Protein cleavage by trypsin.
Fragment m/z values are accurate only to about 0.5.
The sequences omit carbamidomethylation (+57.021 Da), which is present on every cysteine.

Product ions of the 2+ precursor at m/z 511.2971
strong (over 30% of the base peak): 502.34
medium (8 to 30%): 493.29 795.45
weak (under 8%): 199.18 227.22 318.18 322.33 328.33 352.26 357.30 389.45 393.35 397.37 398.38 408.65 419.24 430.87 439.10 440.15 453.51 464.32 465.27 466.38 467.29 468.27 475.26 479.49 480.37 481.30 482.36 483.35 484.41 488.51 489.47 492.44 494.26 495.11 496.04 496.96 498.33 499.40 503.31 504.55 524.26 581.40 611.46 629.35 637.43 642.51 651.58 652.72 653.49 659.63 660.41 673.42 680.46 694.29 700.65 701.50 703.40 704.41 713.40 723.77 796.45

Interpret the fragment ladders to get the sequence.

The precursor ion (m/z 511.2971, charge 2+) has a neutral mass of 1020.580 Da.

The y-ion series, read from the C-terminus, with a start of 19.018 (water plus a proton):
y2 322.33: +303.31 = possibly F + R, or M(+15.99) + R (order not shown)
y3 393.35: +71.02 = A
y4 524.26: +130.91 = M
y5 637.43: +113.17 = L/I
y6 694.29: +56.86 = G
y7 795.45: +101.16 = T
Mass difference, last y ion to MH+: 226.14 = possibly E + P, or L/I + L/I (order not shown)

With a proton (1.007) as the starting point, the b ladder from the N-terminus reads:
b2 227.22: +226.21 = possibly E + P, or L/I + L/I (order not shown)
b? 498.33: +271.11 = possibly D + R (order not shown)
b? 629.35: +131.02 = M
From the last b ion to the whole peptide (MH+, less water): 374.23 = a stretch that the mass alone does not identify

These singly charged ions give only part of the sequence: [226.21]TGLMA[303.31]. I and L are not distinguished.

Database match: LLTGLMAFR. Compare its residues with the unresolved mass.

226.21: LL, 226.168 by calculation
303.31: FR, 303.170 by calculation
The peptide's calculated mass is 1020.579 Da.

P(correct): 99%
Labelled peaks:
precursor-H2O(2+): 502.34
y7: 795.45
y6: 694.29
y4: 524.26
y7 13C: 796.45
b2: 227.22
a2: 199.18
b5: 498.33
y3: 393.35
b6: 629.35
y2: 322.33
b5-H2O: 480.37
y5: 637.43